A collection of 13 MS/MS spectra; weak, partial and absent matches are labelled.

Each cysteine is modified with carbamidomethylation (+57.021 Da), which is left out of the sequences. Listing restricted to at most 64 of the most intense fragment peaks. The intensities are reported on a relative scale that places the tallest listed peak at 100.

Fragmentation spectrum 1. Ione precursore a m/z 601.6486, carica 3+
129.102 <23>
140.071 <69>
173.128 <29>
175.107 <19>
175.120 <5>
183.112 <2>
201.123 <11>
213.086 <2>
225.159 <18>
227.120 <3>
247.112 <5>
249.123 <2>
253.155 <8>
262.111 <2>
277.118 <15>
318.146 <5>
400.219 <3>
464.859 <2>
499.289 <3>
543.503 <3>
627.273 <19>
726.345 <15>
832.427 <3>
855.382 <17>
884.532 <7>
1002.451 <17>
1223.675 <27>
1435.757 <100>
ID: (ac)-PIDPDFPRNHQVIGR
Certainty: fairly confident
Also possible: none found
Modifications: acetylation on the N-terminus; Matched intensity: 53%; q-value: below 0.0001; Taxon: Nitrososphaera viennensis; Neutral mass: 1801.924 Da
Fragment matches: 140.07 is b1+; 175.12 is y1+; 213.09 is int DP; 225.16 is a2+; 253.16 is b2+; 1223.68 is y10+; 1435.76 is y12+

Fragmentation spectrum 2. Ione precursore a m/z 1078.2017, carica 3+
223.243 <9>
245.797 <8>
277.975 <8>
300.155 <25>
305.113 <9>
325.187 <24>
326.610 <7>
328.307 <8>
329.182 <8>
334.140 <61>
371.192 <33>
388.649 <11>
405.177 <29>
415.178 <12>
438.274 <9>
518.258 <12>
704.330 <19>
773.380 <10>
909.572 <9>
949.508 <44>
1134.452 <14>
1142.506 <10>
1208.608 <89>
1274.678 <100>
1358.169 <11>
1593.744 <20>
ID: FADALDAIPLNLAENAGM(ox)DPIDTMTELRAK
Certainty: fairly confident
Also possible: none found
Modifications: oxidation on M18; Matched intensity: 80%; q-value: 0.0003; Taxon: Nitrososphaera viennensis; Neutral mass: 3231.583 Da
Fragment matches: 300.16 is int DAL; 325.19 is int PLN; 334.14 is b3+; 371.19 is int ADAL; 405.18 is b4+; 438.27 is int IPLN; 518.26 is b5+; 704.33 is b7+; 949.51 is y8+; 1208.61 is y22++; 1274.68 is y11+; 1358.17 is y25++; 1593.74 is y14+

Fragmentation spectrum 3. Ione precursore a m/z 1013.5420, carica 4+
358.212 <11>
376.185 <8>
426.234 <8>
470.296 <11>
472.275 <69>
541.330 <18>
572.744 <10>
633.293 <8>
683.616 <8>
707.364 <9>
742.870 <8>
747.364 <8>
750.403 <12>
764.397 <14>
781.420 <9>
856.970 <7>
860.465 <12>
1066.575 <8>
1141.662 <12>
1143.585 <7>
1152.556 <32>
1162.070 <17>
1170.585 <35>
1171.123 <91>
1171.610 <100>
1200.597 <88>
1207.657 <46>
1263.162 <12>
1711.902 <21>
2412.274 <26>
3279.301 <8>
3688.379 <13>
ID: DLFQETHLSVKDLIAPIFVEEGLKKPQDIGSMPDIK
Certainty: fairly confident
Also possible: none found
Modifications: none; Matched intensity: 55%; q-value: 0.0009; Taxon: Nitrososphaera viennensis; Neutral mass: 4050.139 Da
Fragment matches: 358.21 is int PIF; 376.19 is b3+; 470.30 is int KDLI; 472.28 is y4+; 633.29 is b5+; 707.36 is b12++; 747.36 is y7+; 860.47 is y8+; 1152.56 is b10-H2O+; 1170.59 is b10+; 1171.12 is y21++; 1200.60 is y11+; 2412.27 is y22+

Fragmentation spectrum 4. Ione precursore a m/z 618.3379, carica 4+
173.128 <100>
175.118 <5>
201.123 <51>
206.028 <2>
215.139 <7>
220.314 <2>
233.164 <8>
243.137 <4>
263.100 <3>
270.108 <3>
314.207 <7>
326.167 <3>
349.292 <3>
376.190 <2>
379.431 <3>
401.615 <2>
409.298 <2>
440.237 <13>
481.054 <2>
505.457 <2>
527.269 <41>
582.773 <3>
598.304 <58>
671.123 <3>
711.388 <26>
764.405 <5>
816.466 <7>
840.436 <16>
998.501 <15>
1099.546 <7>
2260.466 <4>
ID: SLLFDVNKVIELTGTELASGAHR
Certainty: fairly confident
Also possible: none found
Modifications: none; Matched intensity: 85%; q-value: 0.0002; Taxon: Nitrososphaera viennensis; Neutral mass: 2469.322 Da
Fragment matches: 173.13 is a2+; 175.12 is y1+; 201.12 is b2+; 215.14 is int LT; 263.10 is int FD; 314.21 is b3+; 440.24 is y4+; 527.27 is y5+; 598.30 is y6+; 711.39 is y7+; 840.44 is y8+; 998.50 is y10+; 1099.55 is y11+

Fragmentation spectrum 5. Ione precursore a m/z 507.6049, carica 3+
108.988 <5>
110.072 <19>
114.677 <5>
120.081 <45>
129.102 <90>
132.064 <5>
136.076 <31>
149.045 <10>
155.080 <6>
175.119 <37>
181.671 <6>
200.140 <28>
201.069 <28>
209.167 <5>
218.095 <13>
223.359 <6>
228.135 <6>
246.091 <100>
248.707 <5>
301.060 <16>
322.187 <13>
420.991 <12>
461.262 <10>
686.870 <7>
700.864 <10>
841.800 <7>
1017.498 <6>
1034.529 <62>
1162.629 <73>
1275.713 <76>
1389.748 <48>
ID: MNLKEANELFRR
Certainty: fairly confident
Also possible: none found
Modifications: none; Matched intensity: 65%; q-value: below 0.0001; Taxon: Nitrososphaera viennensis; Neutral mass: 1519.793 Da
Fragment matches: 120.08 is imm. F; 175.12 is y1+; 200.14 is int NL-CO; 218.10 is a2+; 228.14 is int NL; 246.09 is b2+; 461.26 is y3-NH3+; 686.87 is y11-NH3++; 1017.50 is y8-NH3+; 1034.53 is y8+; 1162.63 is y9+; 1275.71 is y10+; 1389.75 is y11+

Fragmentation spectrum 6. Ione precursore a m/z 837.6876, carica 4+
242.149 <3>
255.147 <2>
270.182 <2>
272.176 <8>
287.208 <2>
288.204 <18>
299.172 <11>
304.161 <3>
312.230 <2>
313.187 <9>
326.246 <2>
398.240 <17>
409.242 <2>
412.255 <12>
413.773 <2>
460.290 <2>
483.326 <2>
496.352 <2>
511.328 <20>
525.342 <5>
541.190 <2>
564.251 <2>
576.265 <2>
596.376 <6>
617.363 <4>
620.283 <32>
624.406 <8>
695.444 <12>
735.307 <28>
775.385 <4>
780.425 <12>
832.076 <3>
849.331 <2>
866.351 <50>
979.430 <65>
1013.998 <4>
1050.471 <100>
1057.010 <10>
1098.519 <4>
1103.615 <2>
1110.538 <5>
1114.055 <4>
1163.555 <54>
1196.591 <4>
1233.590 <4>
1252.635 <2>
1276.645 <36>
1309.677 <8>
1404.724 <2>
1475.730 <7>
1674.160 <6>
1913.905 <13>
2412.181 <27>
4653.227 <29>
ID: GLEGDVLHFEVLPGDKLYLAAGGSEYTLDIR
Certainty: tentative
Also possible: none found
Neutral mass: 3346.721 Da
Fragment matches: 288.20 is y2+; 617.36 is y5+; 780.43 is y6+; 1110.54 is y10+; 1163.56 is y11-H2O+; 1196.59 is b11+; 1252.64 is y12+; 1309.68 is b12+

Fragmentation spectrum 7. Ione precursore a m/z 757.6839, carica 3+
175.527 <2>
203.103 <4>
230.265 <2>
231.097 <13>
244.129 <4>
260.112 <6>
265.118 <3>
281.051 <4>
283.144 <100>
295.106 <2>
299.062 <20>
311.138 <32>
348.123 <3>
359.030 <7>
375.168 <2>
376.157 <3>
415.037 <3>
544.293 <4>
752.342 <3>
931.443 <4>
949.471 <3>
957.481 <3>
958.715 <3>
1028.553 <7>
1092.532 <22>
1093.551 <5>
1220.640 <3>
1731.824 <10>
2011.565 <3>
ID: YFTEYTMDKPELMEAM(ox)KK
Certainty: doubtful
Also possible: YFTEYTMDKPELM(ox)EAMKK - doubtful
The peaks do not settle the modification site.
Neutral mass: 2270.030 Da
Fragment matches for the leading candidate: 203.10 is int TE-CO; 231.10 is int TE; 244.13 is int DK; 265.12 is int YT; 283.14 is a2+; 311.14 is b2+; 348.12 is int TMD; 375.17 is int MDK; 1092.53 is y9+; 1220.64 is y10+

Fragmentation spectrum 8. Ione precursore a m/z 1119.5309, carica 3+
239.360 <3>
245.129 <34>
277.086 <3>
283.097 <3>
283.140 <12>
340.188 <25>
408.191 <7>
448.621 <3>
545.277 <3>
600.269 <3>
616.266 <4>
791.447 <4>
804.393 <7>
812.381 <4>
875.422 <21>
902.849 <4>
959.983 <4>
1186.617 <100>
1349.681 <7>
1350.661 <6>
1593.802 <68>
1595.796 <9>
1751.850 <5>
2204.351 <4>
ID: EM(ox)PLEPVFNSPGQYSAPFYPTIATTYTYR
Certainty: fairly confident
Also possible: none found
Modifications: oxidation on M2; Matched intensity: 88%; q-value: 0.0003; Taxon: Nitrososphaera viennensis; Neutral mass: 3355.571 Da
Fragment matches: 245.13 is int PF; 277.09 is b2+; 283.14 is int PGQ; 340.19 is int PLE; 408.19 is int PFY; 545.28 is y9++; 616.27 is b5+; 804.39 is y6+; 812.38 is b7+; 875.42 is y7+; 1186.62 is y10+; 1349.68 is y11+; 1593.80 is y13+; 1751.85 is y15+

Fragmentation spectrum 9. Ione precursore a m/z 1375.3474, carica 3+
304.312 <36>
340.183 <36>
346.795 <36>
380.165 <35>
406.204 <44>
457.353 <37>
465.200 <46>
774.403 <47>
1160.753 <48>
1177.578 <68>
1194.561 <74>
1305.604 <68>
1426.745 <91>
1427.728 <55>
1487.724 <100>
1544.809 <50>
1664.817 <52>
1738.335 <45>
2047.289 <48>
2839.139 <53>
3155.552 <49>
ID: SVYDIAFLQLPELAKDSVEWQCIIQQEQEEKSSGR
Certainty: tentative
Also possible: none found
Neutral mass: 4123.020 Da
Fragment matches: 406.20 is y4+; 465.20 is b4+; 1305.60 is y11+; 1487.72 is y25++; 1664.82 is y28++; 1738.34 is y29++

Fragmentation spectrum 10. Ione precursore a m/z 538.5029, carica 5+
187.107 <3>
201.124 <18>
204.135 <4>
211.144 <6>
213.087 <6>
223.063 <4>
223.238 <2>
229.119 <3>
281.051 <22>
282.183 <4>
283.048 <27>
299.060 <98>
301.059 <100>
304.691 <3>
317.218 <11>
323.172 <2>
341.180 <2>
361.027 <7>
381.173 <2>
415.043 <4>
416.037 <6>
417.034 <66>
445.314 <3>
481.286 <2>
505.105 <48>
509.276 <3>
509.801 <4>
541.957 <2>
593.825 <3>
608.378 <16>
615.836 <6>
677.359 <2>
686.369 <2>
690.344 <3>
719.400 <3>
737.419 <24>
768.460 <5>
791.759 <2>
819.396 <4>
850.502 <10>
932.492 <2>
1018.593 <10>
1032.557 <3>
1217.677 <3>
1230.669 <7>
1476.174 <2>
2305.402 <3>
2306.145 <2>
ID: LSVEGDKFELLVKPDPALEYKLGK
Certainty: fairly confident
Also possible: none found
Modifications: none; Matched intensity: 22%; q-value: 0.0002; Taxon: Nitrososphaera viennensis; Neutral mass: 2687.478 Da
Fragment matches: 187.11 is y2-NH3+; 201.12 is b2+; 204.14 is y2+; 282.18 is b3-H2O+; 304.69 is y5++; 317.22 is y3+; 341.18 is int KPD; 445.31 is y4+; 509.80 is y9++; 608.38 is y5+; 615.84 is y11++; 719.40 is y6-H2O+; 737.42 is y6+; 850.50 is y7+; 1018.59 is y9+; 1032.56 is b19-NH3++; 1230.67 is y11+

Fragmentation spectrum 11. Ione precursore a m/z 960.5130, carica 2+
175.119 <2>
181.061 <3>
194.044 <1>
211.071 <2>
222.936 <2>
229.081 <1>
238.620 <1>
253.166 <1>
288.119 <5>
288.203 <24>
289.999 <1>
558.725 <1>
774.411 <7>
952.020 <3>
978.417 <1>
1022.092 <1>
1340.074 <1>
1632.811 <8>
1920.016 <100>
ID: LREIFDEAKSQLSDLR
Certainty: tentative
Also possible: none found
Neutral mass: 1919.011 Da
Fragment matches: 175.12 is y1+; 253.17 is b2-NH3+; 288.20 is y2+; 774.41 is b6+; 1632.81 is b14+; 1920.02 is precursor+

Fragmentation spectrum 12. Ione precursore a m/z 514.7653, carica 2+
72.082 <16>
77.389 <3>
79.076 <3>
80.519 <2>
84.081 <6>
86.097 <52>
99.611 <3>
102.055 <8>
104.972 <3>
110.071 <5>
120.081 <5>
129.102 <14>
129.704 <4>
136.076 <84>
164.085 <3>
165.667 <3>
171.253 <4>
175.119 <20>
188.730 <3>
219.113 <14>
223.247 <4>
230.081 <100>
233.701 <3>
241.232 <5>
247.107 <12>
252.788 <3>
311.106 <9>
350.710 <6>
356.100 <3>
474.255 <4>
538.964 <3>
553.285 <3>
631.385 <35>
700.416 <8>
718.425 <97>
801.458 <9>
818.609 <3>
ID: YM(ox)SPFIVR
Certainty: fairly confident
Also possible: none found
Modifications: oxidation on M2; Matched intensity: 63%; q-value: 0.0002; Taxon: Nitrososphaera viennensis; Neutral mass: 1027.516 Da
Fragment matches: 72.08 is imm. V; 86.10 is imm. L/I; 120.08 is imm. F; 136.08 is imm. Y; 175.12 is y1+; 247.11 is b2-CH4SO+; 311.11 is b2+; 350.71 is y6-H2O++; 631.39 is y5+; 700.42 is y6-H2O+; 718.43 is y6+; 801.46 is y7-CH4SO+

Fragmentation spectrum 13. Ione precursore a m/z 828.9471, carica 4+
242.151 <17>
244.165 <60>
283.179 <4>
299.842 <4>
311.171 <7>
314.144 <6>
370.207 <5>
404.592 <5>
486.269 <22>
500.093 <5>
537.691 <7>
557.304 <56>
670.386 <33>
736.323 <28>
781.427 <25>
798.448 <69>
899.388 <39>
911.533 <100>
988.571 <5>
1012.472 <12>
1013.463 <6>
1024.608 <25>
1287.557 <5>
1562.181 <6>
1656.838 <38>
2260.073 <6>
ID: DGPHDTIYIGKKPLMAYVTSTLIQLANQPK
Certainty: fairly confident
Also possible: none found
Modifications: none; Matched intensity: 83%; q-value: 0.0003; Taxon: Nitrososphaera viennensis; Neutral mass: 3311.759 Da
Fragment matches: 242.15 is int IQ; 244.17 is y2+; 314.14 is int ANQ; 486.27 is y4+; 557.30 is y5+; 670.39 is y6+; 736.32 is b7+; 781.43 is y7-NH3+; 798.45 is y7+; 899.39 is b8+; 911.53 is y8+; 1012.47 is b9+; 1024.61 is y9+

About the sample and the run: The sample was taken from Nitrososphaera viennensis EN76. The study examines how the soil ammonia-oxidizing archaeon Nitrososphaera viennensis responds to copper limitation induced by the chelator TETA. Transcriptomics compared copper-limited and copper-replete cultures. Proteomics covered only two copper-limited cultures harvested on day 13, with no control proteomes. The digest was prepared with trypsin. Recorded on Q Exactive Plus. Fragment m/z values are singly charged equivalents where a charge could be assigned, and as recorded otherwise.